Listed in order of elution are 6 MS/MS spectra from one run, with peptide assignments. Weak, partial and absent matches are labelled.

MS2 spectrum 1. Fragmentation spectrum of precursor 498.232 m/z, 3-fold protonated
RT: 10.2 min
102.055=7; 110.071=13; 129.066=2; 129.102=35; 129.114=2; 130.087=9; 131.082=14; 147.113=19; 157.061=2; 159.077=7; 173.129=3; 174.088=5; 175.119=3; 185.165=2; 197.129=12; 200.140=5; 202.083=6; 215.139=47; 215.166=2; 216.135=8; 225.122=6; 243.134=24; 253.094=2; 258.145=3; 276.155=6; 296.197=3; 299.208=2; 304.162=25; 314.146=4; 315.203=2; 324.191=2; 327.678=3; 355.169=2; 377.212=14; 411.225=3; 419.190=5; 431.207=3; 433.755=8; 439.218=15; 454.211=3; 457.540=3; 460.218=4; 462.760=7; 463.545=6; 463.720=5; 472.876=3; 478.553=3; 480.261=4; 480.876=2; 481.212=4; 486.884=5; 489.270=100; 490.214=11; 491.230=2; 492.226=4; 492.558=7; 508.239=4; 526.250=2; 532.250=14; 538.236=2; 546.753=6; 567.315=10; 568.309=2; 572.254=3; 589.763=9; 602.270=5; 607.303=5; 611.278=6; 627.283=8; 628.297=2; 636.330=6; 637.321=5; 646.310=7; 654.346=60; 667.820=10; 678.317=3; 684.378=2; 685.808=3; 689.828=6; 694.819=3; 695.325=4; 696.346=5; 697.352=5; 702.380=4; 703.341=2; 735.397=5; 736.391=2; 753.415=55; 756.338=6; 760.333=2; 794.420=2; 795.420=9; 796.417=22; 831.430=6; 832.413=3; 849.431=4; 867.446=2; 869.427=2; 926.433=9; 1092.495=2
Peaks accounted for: 175.119: y1 | 304.162: y2 | 419.190: y3 | 627.283: y5 | 314.146: y5++ | 756.338: y6 | 926.433: y8 | 463.720: y8++ | 532.250: y9++ | 589.763: y10++ | 646.310: y11++ | 431.207: y11+++ | 689.828: y12++ | 460.218: y12+++ | 202.083: b2 | 174.088: a2 | 492.226: prec-H2O+++ | 492.558: prec-NH3+++ | 102.055: imm(E) | 110.071: imm(H) | 129.114: imm(R)
Candidate peptides:
1) NSLDHGIEHADER (confidence 0.99)
Backbone bonds with an ion: 10 of 12
Neutral mass: 1491.674 Da
Apparently also in the isolation window: ELVSKYEK/2 at m/z 498.27, with 147.113: y1 | 243.134: b2 | 276.155: y2 | 439.218: y3 | 567.315: y4 | 654.346: y5 | 753.415: y6 | 849.431: b7

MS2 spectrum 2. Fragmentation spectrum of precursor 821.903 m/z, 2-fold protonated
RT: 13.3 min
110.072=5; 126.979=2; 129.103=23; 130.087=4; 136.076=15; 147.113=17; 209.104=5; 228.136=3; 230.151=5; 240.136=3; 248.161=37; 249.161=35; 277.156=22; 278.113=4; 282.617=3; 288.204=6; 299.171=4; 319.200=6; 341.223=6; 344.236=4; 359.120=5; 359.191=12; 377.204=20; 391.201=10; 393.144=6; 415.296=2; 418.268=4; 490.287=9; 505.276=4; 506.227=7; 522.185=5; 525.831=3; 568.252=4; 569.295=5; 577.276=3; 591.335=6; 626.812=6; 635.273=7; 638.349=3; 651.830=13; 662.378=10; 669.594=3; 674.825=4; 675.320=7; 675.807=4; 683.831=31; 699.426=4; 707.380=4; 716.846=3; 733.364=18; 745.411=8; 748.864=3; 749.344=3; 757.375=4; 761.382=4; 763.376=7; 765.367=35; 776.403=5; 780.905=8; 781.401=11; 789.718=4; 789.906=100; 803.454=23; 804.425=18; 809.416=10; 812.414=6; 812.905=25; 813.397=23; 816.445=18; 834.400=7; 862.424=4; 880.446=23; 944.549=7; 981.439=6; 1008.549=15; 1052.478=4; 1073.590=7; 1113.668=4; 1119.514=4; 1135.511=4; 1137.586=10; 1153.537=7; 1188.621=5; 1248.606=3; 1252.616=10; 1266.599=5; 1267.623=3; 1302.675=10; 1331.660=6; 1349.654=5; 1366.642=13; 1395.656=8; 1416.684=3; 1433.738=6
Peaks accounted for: 147.113: y1 | 248.161: y2 | 377.204: y3 | 490.287: y4 | 591.335: y5 | 662.378: y6 | 809.416: y7 | 880.446: y8 | 1008.549: y9 | 1137.586: y10 | 569.295: y10++ | 1252.616: y11 | 626.812: y11++ | 1366.642: y12 | 683.831: y12++ | 765.367: y13++ | 277.156: b2 | 391.201: b3 | 506.227: b4 | 635.273: b5 | 763.376: b6 | 834.400: b7 | 981.439: b8 | 1052.478: b9 | 1153.537: b10 | 1266.599: b11 | 1395.656: b12 | 748.864: b13++ | 129.103: y1-H2O | 130.087: y1-NH3 | 230.151: y2-H2O | 359.191: y3-H2O | 745.411: y7-CH4SO | 816.445: y8-CH4SO | 862.424: y8-H2O | 944.549: y9-CH4SO | 1073.590: y10-CH4SO | 1188.621: y11-CH4SO | 651.830: y12-CH4SO++ | 674.825: y12-H2O++ | 675.320: y12-NH3++ | 733.364: y13-CH4SO++ | 1135.511: b10-H2O | 568.252: b10-H2O++ | 1248.606: b11-H2O | 1331.660: b12-CH4SO | 249.161: a2 | 789.906: prec-CH4SO++ | 812.905: prec-H2O++ | 813.397: prec-NH3++ | 278.113: internal-YN | 359.120: internal-NDE | 393.144: internal-YND | 522.185: internal-YNDE | 136.076: imm(Y)
Candidate peptides:
1) IYNDEKAM(ox)ATIETK (confidence 0.99)
Backbone bonds with an ion: 13 of 13
Neutral mass: 1641.791 Da

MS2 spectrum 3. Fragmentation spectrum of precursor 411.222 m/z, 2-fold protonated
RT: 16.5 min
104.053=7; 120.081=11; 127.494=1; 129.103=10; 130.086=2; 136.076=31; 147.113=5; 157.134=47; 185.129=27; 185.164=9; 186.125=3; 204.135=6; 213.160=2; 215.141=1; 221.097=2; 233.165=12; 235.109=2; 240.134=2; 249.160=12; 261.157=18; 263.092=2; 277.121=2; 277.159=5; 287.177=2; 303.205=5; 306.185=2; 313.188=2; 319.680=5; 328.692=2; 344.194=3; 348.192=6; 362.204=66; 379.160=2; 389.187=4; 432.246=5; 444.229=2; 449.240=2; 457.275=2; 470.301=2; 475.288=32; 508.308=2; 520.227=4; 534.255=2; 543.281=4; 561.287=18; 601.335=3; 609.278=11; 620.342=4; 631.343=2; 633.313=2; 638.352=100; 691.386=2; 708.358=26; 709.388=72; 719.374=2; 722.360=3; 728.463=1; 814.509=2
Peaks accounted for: 147.113: y1 | 303.205: y3 | 432.246: y4 | 561.287: y5 | 708.358: y6 | 261.157: b2 | 129.103: y1-H2O | 130.086: y1-NH3 | 543.281: y5-H2O | 233.165: a2 | 362.204: a3 | 120.081: imm(F)
Candidate peptides:
1) LFEEGVK (confidence 0.85)
Backbone bonds with an ion: 5 of 6
Neutral mass: 820.429 Da
Apparently also in the isolation window: LAYITGGK/2 at m/z 411.74, with 185.129: b2 | 204.135: y2 | 348.192: b3 | 475.288: y5 | 638.352: y6 | 709.388: y7

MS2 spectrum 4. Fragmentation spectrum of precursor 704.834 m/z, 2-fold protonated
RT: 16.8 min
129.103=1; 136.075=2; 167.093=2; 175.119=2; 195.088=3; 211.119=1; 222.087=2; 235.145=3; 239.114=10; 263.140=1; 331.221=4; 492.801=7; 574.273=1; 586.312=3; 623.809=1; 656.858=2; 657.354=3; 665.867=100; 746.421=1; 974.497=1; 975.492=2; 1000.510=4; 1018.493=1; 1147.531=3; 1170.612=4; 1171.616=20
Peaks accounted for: 263.140: b2 | 129.103: y1-H2O | 235.145: a2 | 136.075: imm(Y)
Candidate peptides:
1) YVESFKEYSEK (confidence 0.60)
Neutral mass: 1407.653 Da

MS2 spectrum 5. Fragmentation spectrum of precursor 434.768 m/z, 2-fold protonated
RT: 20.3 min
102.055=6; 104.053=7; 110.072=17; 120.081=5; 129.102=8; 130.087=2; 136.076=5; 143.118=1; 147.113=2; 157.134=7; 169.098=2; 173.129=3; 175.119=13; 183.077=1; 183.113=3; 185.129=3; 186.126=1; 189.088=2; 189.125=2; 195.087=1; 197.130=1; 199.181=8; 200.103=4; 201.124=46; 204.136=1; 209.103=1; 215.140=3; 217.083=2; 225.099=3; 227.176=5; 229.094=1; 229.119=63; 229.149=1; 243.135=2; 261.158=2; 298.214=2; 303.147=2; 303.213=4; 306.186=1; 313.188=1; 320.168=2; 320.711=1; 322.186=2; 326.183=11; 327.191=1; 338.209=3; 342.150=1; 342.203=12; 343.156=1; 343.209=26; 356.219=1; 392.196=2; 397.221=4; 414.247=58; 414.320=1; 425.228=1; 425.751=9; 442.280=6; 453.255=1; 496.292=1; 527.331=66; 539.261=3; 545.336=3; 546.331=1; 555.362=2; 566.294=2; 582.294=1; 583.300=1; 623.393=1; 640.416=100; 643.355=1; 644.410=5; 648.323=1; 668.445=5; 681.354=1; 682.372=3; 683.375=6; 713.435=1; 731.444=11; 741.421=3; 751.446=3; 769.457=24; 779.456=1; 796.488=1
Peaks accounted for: 175.119: y1 | 343.209: y3 | 414.247: y4 | 527.331: y5 | 640.416: y6 | 320.711: y6++ | 769.457: y7 | 229.119: b2 | 342.203: b3 | 326.183: y3-NH3 | 397.221: y4-NH3 | 623.393: y6-NH3 | 751.446: y7-H2O | 201.124: a2 | 157.134: internal-LA-CO | 169.098: internal-AP | 185.129: internal-LA | 199.181: internal-LL-CO | 215.140: internal-EL-CO | 227.176: internal-LL | 243.135: internal-EL | 298.214: internal-LLA | 338.209: internal-ELL-H2O | 356.219: internal-ELL | 102.055: imm(E)
Candidate peptides:
1) VELLAPAR (confidence 0.99)
Backbone bonds with an ion: 6 of 7
Neutral mass: 867.521 Da

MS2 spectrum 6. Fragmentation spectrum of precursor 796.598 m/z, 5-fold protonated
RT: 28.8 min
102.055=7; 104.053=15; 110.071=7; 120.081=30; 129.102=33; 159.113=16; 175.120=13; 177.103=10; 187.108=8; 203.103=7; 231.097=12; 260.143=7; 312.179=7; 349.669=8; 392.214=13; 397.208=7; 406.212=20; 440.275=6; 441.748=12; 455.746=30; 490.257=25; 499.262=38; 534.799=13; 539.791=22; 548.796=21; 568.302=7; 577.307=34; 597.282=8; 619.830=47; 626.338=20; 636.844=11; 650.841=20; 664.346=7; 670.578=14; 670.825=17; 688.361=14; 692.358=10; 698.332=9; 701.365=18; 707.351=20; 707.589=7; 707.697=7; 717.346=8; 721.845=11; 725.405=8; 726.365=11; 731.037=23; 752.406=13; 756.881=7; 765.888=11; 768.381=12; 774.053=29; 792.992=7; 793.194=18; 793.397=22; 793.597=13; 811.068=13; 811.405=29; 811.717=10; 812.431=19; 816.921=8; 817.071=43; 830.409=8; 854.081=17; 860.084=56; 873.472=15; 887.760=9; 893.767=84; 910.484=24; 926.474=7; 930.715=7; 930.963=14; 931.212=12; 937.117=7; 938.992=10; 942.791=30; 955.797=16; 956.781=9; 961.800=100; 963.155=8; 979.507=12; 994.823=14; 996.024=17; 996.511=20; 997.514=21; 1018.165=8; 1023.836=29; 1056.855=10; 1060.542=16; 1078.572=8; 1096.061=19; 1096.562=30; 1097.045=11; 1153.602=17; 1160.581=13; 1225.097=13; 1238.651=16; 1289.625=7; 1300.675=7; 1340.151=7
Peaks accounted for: 175.120: y1 | 312.179: y2 | 440.275: y3 | 626.338: y5 | 725.405: y6 | 812.431: y7 | 1238.651: y11 | 619.830: y11++ | 688.361: y12++ | 752.406: y13++ | 816.921: y14++ | 873.472: y15++ | 938.992: y16++ | 996.024: y17++ | 664.346: y17+++ | 1060.542: y18++ | 707.351: y18+++ | 1096.061: y19++ | 731.037: y19+++ | 1160.581: y20++ | 774.053: y20+++ | 1225.097: y21++ | 817.071: y21+++ | 1289.625: y22++ | 860.084: y22+++ | 1340.151: y23++ | 893.767: y23+++ | 942.791: y24+++ | 961.800: y25+++ | 994.823: y26+++ | 1023.836: y27+++ | 1056.855: y28+++ | 260.143: b2 | 597.282: b5 | 698.332: b6 | 349.669: b6++ | 811.405: b7 | 406.212: b7++ | 910.484: b8 | 455.746: b8++ | 997.514: b9 | 499.262: b9++ | 548.796: b10++ | 1153.602: b11 | 577.307: b11++ | 1300.675: b12 | 650.841: b12++ | 701.365: b13++ | 765.888: b14++ | 830.409: b15++ | 793.397: b7-H2O | 397.208: b7-H2O++ | 979.507: b9-H2O | 490.257: b9-H2O++ | 1078.572: b10-H2O | 539.791: b10-H2O++ | 568.302: b11-H2O++ | 692.358: b13-H2O++ | 756.881: b14-H2O++ | 792.992: prec-H2O^5 | 793.194: prec-NH3^5 | 159.113: internal-VS-CO | 187.108: internal-VS | 203.103: internal-TE-CO | 231.097: internal-TE | 102.055: imm(E) | 104.053: imm(M) | 110.071: imm(H) | 120.081: imm(F) | 1096.562: y19++ 13C
Candidate peptides:
1) MKAEHTLVSVGFTEEEAENMLEKHPSELSVGEKHR (confidence 0.99)
Backbone bonds with an ion: 27 of 34
Neutral mass: 3977.954 Da

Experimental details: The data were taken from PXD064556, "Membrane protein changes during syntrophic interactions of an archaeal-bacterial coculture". Species in the dataset: Nitratidesulfovibrio vulgaris str. Hildenborough and Methanococcus maripaludis S2. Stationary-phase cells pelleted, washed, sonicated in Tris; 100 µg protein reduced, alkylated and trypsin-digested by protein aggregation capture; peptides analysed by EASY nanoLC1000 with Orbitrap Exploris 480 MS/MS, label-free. The sample: treatment: monoculture; material: whole cells; medium: CCMA medium, anaerobic, 37 °C; time: stationary phase. Proteolysis: trypsin. Spectra were recorded on Orbitrap Exploris 480 using HCD fragmentation.